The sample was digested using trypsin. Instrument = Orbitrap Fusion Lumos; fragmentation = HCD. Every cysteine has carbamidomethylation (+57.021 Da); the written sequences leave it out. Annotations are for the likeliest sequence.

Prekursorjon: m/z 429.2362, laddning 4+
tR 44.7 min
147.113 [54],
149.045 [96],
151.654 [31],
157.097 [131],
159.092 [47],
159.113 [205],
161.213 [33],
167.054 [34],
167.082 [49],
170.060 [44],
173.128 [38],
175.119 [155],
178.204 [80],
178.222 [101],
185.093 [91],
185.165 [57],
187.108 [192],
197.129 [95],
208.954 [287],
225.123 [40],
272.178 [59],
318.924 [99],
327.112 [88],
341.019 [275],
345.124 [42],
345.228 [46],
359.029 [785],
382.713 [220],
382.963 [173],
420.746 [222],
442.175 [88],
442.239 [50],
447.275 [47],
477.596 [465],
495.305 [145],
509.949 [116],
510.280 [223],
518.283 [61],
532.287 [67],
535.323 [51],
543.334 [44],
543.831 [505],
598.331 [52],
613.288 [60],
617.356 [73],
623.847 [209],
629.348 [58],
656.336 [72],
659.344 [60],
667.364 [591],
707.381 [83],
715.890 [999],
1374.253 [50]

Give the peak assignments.
y1 175.119 | y8²⁺ 495.305 | y9²⁺ 543.831 | y10²⁺ 623.847 | y11²⁺ 667.364 | y12²⁺ 715.890 | y12³⁺ 477.596 | y13³⁺ 509.949 | y13⁴⁺ 382.713 | b2 187.108 | y9-NH3²⁺ 535.323 | y12-NH3²⁺ 707.381 | a2 159.113 | internal SP-CO 157.097 | internal SP-H2O 167.082 | internal SP 185.093 | internal PSC-H2O 327.112 | internal PSC 345.124 | internal PPSC 442.175 | y13⁴⁺ 13C 382.963

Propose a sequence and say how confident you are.
VSPPSCPPHRLPTLR
Confidence in the match: high
Competing matches: none